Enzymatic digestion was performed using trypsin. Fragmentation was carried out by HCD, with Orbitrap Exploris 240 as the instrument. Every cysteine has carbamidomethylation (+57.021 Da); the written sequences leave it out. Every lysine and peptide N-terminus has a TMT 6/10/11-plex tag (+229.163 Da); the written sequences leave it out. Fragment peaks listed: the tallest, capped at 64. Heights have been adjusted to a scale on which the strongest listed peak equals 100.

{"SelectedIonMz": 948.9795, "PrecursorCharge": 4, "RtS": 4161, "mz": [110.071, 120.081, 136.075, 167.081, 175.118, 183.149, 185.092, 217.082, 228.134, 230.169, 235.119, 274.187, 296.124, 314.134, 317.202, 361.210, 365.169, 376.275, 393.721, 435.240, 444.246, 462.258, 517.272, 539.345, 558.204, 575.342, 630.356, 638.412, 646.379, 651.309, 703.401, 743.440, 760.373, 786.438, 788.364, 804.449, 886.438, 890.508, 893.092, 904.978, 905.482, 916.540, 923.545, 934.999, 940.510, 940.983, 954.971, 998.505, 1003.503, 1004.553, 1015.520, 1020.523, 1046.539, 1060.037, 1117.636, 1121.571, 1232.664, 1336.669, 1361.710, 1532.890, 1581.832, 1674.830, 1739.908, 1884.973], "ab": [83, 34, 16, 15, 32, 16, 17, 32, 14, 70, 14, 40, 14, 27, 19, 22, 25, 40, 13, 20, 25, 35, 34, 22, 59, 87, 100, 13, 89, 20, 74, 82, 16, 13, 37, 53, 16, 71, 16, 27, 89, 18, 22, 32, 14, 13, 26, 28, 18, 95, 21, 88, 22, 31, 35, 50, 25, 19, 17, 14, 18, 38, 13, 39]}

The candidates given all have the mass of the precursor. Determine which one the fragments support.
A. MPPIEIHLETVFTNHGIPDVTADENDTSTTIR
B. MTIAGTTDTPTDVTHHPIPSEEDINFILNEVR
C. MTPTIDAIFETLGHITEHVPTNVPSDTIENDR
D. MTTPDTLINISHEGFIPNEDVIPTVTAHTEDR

B, peptide MTIAGTTDTPTDVTHHPIPSEEDINFILNEVR.

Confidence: firm, 99%
Fragment assignments: 110.071 imm H; 120.081 imm F; 167.081 int. PS-H2O; 175.118 y1; 185.092 int. PS; 217.082 int. TD; 228.134 int. IN; 230.169 whole tag; 235.119 int. HP; 274.187 y2; 296.124 int. DTP-H2O; 314.134 int. DTP; 361.210 b1; 444.246 b2-H2O; 462.258 b2; 517.272 y4; 558.204 int. PSEED; 575.342 b3; 630.356 y5; 646.379 b4; 651.309 int. PTDVTH; 703.401 b5; 743.440 y6; 786.438 b6-H2O; 804.449 b6; 886.438 b15^2; 890.508 y7; 954.971 b16^2; 1003.503 b17^2; 1004.553 y8; 1020.523 b8; 1060.037 b18^2; 1117.636 y9; 1121.571 b9; 1232.664 y10; 1336.669 y23^2; 1361.710 y11; 1674.830 y14; 1884.973 y16